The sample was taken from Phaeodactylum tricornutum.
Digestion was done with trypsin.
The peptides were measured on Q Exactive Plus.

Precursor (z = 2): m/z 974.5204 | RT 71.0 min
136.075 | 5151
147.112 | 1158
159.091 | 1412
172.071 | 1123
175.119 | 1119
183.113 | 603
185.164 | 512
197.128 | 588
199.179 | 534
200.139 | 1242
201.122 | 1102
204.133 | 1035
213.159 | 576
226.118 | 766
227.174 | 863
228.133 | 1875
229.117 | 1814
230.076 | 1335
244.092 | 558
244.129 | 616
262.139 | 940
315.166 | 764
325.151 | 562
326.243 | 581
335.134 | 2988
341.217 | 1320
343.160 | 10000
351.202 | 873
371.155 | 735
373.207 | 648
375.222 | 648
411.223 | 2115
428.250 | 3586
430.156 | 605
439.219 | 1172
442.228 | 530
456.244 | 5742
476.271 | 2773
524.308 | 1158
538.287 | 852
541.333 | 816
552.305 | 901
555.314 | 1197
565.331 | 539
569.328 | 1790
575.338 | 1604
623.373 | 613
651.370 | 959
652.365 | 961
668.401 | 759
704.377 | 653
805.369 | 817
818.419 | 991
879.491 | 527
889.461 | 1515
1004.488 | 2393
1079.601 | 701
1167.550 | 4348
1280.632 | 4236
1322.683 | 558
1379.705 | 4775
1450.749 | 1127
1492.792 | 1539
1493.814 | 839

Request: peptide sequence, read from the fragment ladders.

The 2+ precursor at m/z 974.5204 corresponds to a neutral mass of 1947.026 Da.

Start at 19.018 (water plus a proton) and follow the y series from the C-terminus:
y1 147.112: +128.094 = K
y2 262.139: +115.027 = D
y3 375.222: +113.083 = L/I
y4 476.271: +101.049 = T
y5 575.338: +99.067 = V
y6 704.377: +129.039 = E
y7 818.419: +114.042 = N
y8 889.461: +71.042 = A
y9 1004.488: +115.027 = D
y10 1167.550: +163.062 = Y
y11 1280.632: +113.082 = L/I
y12 1379.705: +99.073 = V
y13 1492.792: +113.087 = L/I
Beyond the last y ion, up to the whole peptide (MH+): 455.24 = residues left unassigned

Starting from a proton (1.007), the b series reads from the N-terminus:
b2 229.117: +228.110 = a gap that could be D + L/I, or E + V, or M + P
b3 343.160: +114.043 = N
b4 456.244: +113.084 = L/I
b5 569.328: +113.084 = L/I
b6 668.401: +99.073 = V

That gives <228.110>NLLVLYDANEVTLDK; these steps do not settle the rest. Leu and Ile weigh the same, so both are written L.

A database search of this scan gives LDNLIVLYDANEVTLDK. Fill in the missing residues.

228.110 Da is LD, whose residues add up to 228.111.
The peptide's calculated mass is 1947.020 Da.

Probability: 99%
Annotation: 136.075 imm. Y | 147.112 y1 | 185.164 internal IV-CO | 199.179 internal LI-CO | 200.139 internal NL-CO | 201.122 a2 | 213.159 internal IV | 227.174 internal LI | 228.133 internal NL | 229.117 b2 | 230.076 internal DN | 244.092 internal NE | 244.129 y2-H2O | 262.139 y2 | 315.166 a3 | 325.151 b3-H2O | 326.243 internal LIV | 341.217 internal NLI | 343.160 b3 | 375.222 y3 | 428.250 a4 | 430.156 internal DANE | 439.219 b4-NH3 | 456.244 b4 | 476.271 y4 | 541.333 a5 | 552.305 b5-NH3 | 569.328 b5 | 575.338 y5 | 651.370 b6-NH3 | 668.401 b6 | 704.377 y6 | 818.419 y7 | 889.461 y8 | 1004.488 y9 | 1167.550 y10 | 1280.632 y11 | 1379.705 y12 | 1492.792 y13